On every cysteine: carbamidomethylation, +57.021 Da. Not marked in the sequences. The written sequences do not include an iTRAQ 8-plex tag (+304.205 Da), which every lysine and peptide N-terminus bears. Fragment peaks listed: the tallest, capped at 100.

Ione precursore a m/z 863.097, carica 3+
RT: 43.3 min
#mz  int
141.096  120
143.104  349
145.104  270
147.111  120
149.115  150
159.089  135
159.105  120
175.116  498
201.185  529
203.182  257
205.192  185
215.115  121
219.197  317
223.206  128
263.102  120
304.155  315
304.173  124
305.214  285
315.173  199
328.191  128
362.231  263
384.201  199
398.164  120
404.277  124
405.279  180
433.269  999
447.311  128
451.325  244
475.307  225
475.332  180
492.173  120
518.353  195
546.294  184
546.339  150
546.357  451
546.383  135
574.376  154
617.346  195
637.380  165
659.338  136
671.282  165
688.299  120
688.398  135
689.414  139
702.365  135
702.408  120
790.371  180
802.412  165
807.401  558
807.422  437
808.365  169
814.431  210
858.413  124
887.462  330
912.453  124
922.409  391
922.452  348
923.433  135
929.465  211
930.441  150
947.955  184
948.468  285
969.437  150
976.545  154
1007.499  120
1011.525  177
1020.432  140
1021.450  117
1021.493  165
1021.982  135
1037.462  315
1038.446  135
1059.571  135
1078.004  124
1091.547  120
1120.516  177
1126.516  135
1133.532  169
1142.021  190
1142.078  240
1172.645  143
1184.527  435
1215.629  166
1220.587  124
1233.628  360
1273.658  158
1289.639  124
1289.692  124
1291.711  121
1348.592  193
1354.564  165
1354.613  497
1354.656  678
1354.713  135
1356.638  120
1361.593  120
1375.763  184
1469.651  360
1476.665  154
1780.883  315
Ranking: {"QLPFRGDDGIFDDNFIEER": "confident, 99%"}
Monoisotopic mass: 2586.2657 Da
Intensity explained: 35%
Bonds covered: 12 of 18
Observed mass: 2586.269 Da
Fragment assignments:
- 433.269: b1
- 807.401: y6
- 175.116: y1
- 1354.613: y11
- 546.357: b2
- 1184.527: y9
- 922.409: y7
- 1469.651: y12
- 304.155: y2
- 1037.462: y8
- 1780.883: b13
- 305.214: intact tag
- 518.353: a2
- 947.955: b14^2
- 546.294: y4
- 405.279: a1
- 790.371: y6-NH3
- 1215.629: b8-H2O
- 1021.493: b15^2
- 1273.658: b9-NH3
- 1020.432: y8-NH3
- 1078.004: y18^2
- 492.173: internal FDDN
- 688.299: internal PFRGDD
- 1021.450: y17^2

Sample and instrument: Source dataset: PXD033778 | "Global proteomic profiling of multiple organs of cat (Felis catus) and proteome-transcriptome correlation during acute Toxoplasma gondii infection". Organism: Felis catus. Experimental condition: time: 7 days post-infection. The proteins underwent trypsin digestion. Spectra were acquired on TripleTOF 5600.